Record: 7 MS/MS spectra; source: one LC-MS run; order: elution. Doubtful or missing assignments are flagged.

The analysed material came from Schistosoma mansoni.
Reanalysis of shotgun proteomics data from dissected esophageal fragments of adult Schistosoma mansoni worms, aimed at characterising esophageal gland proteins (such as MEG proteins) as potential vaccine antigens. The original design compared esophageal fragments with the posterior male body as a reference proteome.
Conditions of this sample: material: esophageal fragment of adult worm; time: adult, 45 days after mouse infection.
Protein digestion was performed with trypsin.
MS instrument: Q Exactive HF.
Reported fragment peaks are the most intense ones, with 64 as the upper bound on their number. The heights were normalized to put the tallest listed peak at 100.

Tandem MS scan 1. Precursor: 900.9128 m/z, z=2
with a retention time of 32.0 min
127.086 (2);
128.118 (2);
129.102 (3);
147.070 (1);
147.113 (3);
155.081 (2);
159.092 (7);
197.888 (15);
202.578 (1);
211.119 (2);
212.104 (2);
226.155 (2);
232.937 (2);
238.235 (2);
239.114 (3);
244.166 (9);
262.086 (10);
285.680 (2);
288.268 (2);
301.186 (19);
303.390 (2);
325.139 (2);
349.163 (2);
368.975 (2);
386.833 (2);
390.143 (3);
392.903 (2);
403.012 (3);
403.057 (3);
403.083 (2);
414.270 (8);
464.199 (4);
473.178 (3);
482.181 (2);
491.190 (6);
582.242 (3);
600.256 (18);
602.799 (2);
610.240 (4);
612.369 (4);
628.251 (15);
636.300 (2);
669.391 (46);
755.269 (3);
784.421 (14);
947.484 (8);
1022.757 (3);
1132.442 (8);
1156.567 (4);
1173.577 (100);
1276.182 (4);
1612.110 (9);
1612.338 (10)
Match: TC[Carbamidomethyl]QTHPEYN[Deamidated]GPTLGPK
P(correct): 0.99
Close rivals: n/a
Chemical formula: C77H117N21O27S
Observed mass: 1799.811 Da
Interpreted peaks: 147.113: y1; 244.166: y2; 301.186: y3; 414.270: y4; 612.369: y6; 669.391: y7; 784.421: y8; 947.484: y9; 1173.577: y11; 262.086: b2; 390.143: b3; 491.190: b4; 628.251: b5; 1132.442: b9; 129.102: y1-H2O; 226.155: y2-H2O; 473.178: b4-H2O; 610.240: b5-H2O; 600.256: a5; 127.086: int. GP-CO; 155.081: int. GP; 211.119: int. TH-CO; 239.114: int. TH

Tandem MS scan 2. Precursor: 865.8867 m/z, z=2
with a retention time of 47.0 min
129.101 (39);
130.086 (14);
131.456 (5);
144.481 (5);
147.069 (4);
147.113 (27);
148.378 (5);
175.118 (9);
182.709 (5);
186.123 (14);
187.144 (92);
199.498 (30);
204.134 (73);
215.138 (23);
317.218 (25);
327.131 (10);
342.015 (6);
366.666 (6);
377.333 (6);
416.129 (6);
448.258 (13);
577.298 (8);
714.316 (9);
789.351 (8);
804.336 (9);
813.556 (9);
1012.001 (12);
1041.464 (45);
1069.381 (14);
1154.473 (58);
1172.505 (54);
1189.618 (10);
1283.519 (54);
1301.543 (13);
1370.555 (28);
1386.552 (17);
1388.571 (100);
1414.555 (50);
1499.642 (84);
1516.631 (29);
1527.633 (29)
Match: TLQSEMAQQDEMIGK, carrying a sodium ion in place of a proton (+21.982 Da) at an undetermined site
P(correct): 0.90
Close rivals: n/a
Observed mass: 1729.759 Da
Interpreted peaks: 147.113: y1; 204.134: y2; 317.218: y3; 448.258: y4; 577.298: y5; 714.316: y6; 1041.464: y9; 1172.505: y10; 1301.543: y11; 1388.571: y12; 1516.631: y13; 215.138: b2; 1154.473: b10; 1283.519: b11; 1414.555: b12; 1527.633: b13; 129.101: y1-H2O; 130.086: y1-NH3; 186.123: y2-H2O; 1370.555: y12-H2O; 187.144: a2; 1386.552: a12; 1499.642: a13

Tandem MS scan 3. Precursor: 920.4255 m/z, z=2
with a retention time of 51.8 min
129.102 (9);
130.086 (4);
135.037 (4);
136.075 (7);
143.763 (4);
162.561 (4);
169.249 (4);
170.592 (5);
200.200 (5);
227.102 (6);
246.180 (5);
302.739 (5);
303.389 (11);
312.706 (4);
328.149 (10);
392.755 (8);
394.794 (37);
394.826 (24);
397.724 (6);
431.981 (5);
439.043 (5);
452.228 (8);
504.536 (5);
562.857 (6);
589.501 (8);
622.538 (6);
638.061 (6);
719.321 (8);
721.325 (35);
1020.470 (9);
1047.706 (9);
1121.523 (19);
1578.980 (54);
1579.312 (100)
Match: TPEYEVTGLEPGN[Deamidated]NYR
P(correct): 0.70
Close rivals: other (0.30)
Observed mass: 1838.836 Da
Interpreted peaks: 452.228: y3; 721.325: y6; 1020.470: y9; 1121.523: y10; 328.149: b3; 719.321: b6; 136.075: immonium Y

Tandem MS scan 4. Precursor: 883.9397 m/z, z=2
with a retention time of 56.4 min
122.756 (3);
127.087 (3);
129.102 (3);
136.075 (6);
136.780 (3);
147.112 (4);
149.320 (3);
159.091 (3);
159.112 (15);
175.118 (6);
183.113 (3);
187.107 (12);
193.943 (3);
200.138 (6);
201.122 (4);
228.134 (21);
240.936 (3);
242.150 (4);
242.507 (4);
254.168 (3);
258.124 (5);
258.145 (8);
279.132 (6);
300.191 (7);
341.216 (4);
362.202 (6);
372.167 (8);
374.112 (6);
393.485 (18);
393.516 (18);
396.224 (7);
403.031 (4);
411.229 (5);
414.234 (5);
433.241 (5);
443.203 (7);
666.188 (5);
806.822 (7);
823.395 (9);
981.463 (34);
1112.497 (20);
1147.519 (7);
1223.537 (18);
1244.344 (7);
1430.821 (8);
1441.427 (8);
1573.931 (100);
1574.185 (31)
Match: SVINLQMGTN[Deamidated]QFASQK
P(correct): 0.75
Close rivals: SVINLQMGTNQ[Deamidated]FASQK (0.20)
Too few site-determining ions to place the modification firmly.
Observed mass: 1765.865 Da
Interpreted peaks, taking the likeliest candidate: 147.112: y1; 362.202: y3; 433.241: y4; 823.395: y7; 981.463: y9; 1112.497: y10; 187.107: b2; 300.191: b3; 414.234: b4; 129.102: y1-H2O; 258.145: y2-NH3; 1223.537: y11-NH3; 396.224: b4-H2O; 159.112: a2; 341.216: int. INL

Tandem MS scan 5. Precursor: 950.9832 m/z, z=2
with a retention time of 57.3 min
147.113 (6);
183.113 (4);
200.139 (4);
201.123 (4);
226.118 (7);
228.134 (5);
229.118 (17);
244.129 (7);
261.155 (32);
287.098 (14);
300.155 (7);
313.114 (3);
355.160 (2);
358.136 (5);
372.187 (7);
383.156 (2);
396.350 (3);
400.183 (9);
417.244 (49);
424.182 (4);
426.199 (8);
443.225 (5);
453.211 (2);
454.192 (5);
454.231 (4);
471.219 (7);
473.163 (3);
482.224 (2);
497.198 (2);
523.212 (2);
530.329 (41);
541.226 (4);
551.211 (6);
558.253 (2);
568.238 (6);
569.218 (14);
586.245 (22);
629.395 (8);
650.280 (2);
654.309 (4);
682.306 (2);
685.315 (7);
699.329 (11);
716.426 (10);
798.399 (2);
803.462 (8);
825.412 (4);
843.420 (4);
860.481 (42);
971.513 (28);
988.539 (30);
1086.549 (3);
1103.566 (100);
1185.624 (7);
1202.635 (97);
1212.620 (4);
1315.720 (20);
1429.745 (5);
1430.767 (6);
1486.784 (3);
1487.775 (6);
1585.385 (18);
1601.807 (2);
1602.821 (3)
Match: IDANGN[Deamidated]IVDQGSSVLGVNK
P(correct): 0.75
Close rivals: IDAN[Deamidated]GNIVDQGSSVLGVNK (0.25)
Too few site-determining ions to place the modification firmly.
Observed mass: 1899.952 Da
Interpreted peaks, taking the likeliest candidate: 147.113: y1; 261.155: y2; 417.244: y4; 530.329: y5; 629.395: y6; 716.426: y7; 803.462: y8; 860.481: y9; 988.539: y10; 1103.566: y11; 1202.635: y12; 1315.720: y13; 1487.775: y15; 1601.807: y16; 229.118: b2; 300.155: b3; 471.219: b5; 586.245: b6; 699.329: b7; 798.399: b8; 244.129: y2-NH3; 971.513: y10-NH3; 1086.549: y11-NH3; 453.211: b5-H2O; 454.192: b5-NH3; 568.238: b6-H2O; 569.218: b6-NH3; 682.306: b7-NH3; 201.123: a2; 443.225: a5; 558.253: a6; 287.098: int. NGN[Deamidated]; 358.136: int. DANG; 400.183: int. NGN[Deamidated]I; 1602.821: y16 iso1

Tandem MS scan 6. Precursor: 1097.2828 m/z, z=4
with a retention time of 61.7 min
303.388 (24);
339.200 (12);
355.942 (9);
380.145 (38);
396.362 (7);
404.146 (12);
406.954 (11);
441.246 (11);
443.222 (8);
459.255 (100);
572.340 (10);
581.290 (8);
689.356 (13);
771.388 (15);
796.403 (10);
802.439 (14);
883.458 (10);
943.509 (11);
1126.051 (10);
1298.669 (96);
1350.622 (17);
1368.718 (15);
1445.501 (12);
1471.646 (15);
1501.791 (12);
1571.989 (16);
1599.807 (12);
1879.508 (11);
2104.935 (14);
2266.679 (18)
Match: ISNQTNLASEPLQSTENITTDEKTN[Deamidated]GC[Carbamidomethyl]APVVEEEIIPTNK
P(correct): 0.45
Close rivals: ISNQTNLASEPLQSTEN[Deamidated]ITTDEKTNGC[Carbamidomethyl]APVVEEEIIPTNK (0.10); other (0.45)
Observed mass: 4385.102 Da
Interpreted peaks, taking the likeliest candidate: 459.255: y4; 572.340: y5; 943.509: y8; 443.222: b4; 771.388: b7; 441.246: y4-H2O; 339.200: int. PLQ

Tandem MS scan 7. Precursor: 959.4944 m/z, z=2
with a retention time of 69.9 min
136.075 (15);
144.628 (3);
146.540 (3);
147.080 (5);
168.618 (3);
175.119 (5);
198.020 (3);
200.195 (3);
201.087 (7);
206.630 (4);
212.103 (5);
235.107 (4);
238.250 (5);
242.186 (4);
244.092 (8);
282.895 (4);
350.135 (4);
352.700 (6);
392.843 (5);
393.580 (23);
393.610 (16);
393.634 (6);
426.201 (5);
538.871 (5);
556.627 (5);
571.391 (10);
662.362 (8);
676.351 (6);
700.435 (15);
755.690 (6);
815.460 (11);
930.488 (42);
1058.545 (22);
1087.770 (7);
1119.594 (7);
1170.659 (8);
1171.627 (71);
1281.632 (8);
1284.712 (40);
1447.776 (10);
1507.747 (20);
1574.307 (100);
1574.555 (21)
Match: GVQDAYILQN[Deamidated]DEGLILR
P(correct): 0.98
Close rivals: n/a
Chemical formula: C84H136N22O29
Observed mass: 1916.974 Da
Interpreted peaks: 175.119: y1; 571.391: y5; 700.435: y6; 815.460: y7; 930.488: y8; 1058.545: y9; 1171.627: y10; 1284.712: y11; 1447.776: y12; 235.107: int. AY; 244.092: int. QD; 350.135: int. DAY; 136.075: immonium Y